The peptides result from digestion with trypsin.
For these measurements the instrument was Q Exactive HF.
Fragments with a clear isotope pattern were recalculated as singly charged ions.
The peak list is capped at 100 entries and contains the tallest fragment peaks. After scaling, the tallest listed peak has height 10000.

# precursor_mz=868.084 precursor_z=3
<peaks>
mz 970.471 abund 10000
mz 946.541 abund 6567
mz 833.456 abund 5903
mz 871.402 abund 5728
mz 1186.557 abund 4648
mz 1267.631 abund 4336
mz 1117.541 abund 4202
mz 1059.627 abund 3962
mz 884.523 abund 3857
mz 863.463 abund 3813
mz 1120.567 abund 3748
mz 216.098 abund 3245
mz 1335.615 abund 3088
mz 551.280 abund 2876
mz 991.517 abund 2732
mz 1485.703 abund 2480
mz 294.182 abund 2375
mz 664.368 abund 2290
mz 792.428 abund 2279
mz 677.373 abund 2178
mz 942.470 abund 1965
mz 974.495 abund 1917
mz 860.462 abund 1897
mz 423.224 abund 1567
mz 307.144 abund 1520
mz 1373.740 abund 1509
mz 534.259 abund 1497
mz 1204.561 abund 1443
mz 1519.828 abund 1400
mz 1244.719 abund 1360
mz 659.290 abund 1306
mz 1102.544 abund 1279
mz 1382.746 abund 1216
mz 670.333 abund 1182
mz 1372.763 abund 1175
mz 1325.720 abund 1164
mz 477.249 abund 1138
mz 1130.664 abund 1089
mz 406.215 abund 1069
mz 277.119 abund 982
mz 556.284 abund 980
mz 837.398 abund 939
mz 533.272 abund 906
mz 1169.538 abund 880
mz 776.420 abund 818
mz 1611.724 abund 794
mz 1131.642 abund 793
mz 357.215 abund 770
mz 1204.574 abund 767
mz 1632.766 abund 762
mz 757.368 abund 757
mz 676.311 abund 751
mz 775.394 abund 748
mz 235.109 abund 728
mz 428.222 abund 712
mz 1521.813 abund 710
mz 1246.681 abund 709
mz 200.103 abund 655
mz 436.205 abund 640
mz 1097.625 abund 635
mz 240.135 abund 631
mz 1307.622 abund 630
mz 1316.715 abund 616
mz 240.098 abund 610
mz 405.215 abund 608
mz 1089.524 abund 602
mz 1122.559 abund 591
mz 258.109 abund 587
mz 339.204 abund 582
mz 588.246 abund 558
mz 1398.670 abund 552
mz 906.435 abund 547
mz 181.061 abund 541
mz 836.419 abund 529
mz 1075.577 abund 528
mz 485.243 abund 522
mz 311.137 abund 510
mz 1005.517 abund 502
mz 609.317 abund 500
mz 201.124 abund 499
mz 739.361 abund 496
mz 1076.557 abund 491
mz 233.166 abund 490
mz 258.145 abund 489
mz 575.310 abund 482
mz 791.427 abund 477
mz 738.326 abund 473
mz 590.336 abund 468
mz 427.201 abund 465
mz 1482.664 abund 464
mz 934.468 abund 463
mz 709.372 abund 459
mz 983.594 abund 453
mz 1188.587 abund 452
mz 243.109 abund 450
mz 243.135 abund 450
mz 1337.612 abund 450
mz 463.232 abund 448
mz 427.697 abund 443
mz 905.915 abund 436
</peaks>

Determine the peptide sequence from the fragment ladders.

The 3+ precursor ion, m/z 868.084, has neutral mass 2601.230 Da.

y ions read from the C-terminal end; the starting point is water plus a proton (19.018):
y2 294.182: +275.164 = tentatively F + K, order unknown
y3 423.224: +129.042 = E
y4 551.280: +128.056 = Q
y5 664.368: +113.088 = L/I
y6 792.428: +128.060 = Q
y7 863.463: +71.035 = A
y8 991.517: +128.054 = Q
y9 1120.567: +129.050 = E
y10 1267.631: +147.064 = F
y11 1398.670: +131.039 = M
y12 1485.703: +87.033 = S
y13 1632.766: +147.063 = F
Final y -> MH+: 969.47 = a gap of unknown composition

Reading the b ions from the N-terminus, with a proton (1.007) as the start:
b 428.222: +427.215 = a gap of unknown composition
b 485.243: +57.021 = G
b 556.284: +71.041 = A
b 670.333: +114.049 = N
b 757.368: +87.035 = S
b 871.402: +114.034 = N
b 970.471: +99.069 = V
b 1117.541: +147.070 = F
b 1204.574: +87.033 = S
b 1335.615: +131.041 = M
b 1482.664: +147.049 = F
b 1611.724: +129.060 = E

Result: {427.215}GANSNVFSMFEQAQLQE{275.164}, incomplete where a mass is shown. L stands for leucine or isoleucine, which have the same mass.

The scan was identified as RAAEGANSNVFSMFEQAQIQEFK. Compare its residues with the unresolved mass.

427.215: RAAE, 427.218 by calculation
275.164: FK, 275.163 by calculation
Its calculated mass is 2601.228 Da, and the precursor gives 2601.230.

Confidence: 0.99
Interpreted peaks:
- b10, 970.471
- b9, 871.402
- b12-H2O, 1186.557
- y10, 1267.631
- b11, 1117.541
- y7, 863.463
- y9, 1120.567
- b13, 1335.615
- y4, 551.280
- y8, 991.517
- y12, 1485.703
- y2, 294.182
- y5, 664.368
- y6, 792.428
- a10, 942.470
- y8-NH3, 974.495
- y3, 423.224
- y4-NH3, 534.259
- y9-H2O, 1102.544
- b7, 670.333
- FE internal, 277.119
- b6, 556.284
- y4-H2O, 533.272
- b15, 1611.724
- b12, 1204.574
- y13, 1632.766
- b8, 757.368
- y6-NH3, 775.394
- FS internal, 235.109
- b4, 428.222
- QA internal, 200.103
- b9 2+, 436.205
- a13, 1307.622
- EQ-H2O internal, 240.098
- y3-H2O, 405.215
- EQ internal, 258.109
- y11, 1398.670
- b5, 485.243
- b8-H2O, 739.361
- b9-H2O 2+, 427.201
- b14, 1482.664
- GAN internal, 243.109
- b9-NH3 2+, 427.697
- b17 2+, 905.915